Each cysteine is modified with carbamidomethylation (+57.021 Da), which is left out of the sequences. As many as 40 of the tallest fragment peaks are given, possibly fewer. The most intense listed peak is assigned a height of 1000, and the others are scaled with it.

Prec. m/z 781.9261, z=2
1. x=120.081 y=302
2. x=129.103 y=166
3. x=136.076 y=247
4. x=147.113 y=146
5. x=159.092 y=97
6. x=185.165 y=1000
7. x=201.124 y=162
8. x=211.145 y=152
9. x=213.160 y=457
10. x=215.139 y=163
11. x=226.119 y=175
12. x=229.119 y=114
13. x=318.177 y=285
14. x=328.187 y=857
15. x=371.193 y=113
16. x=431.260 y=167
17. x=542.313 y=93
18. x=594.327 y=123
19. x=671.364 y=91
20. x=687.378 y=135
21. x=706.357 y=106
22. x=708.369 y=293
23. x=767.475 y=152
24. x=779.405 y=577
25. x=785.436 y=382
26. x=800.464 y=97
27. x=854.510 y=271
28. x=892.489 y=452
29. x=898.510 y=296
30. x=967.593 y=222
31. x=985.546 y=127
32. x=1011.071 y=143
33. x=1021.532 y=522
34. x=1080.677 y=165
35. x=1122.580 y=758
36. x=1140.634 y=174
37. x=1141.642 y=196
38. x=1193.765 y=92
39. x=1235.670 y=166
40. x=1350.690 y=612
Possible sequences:
#1 LVDLTELANYLGNK: 99%
Modifications: none
Elemental formula: C70H115N17O23
Intensity explained: 69%
Annotation:
a2 185.17
b3 328.19
y10 1122.58
y12 1350.69
y7 779.41
y9 1021.53
b2 213.16
y8 892.49
y6 708.37
y3 318.18
Y immonium 136.08
y4 431.26
y1-H2O 129.10
y11 1235.67
LT internal 215.14
DL-CO internal 201.12
y1 147.11
y5 594.33
DL internal 229.12
b5 542.31
b6 671.36

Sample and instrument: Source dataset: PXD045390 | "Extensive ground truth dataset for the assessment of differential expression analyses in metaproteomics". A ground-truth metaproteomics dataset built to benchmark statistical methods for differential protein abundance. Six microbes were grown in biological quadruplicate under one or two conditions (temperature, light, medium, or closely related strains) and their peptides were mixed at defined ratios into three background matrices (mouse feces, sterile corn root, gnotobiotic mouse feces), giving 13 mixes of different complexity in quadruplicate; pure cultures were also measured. Enzymatic digestion was performed using trypsin. Instrument = Orbitrap Exploris 480; fragmentation = HCD.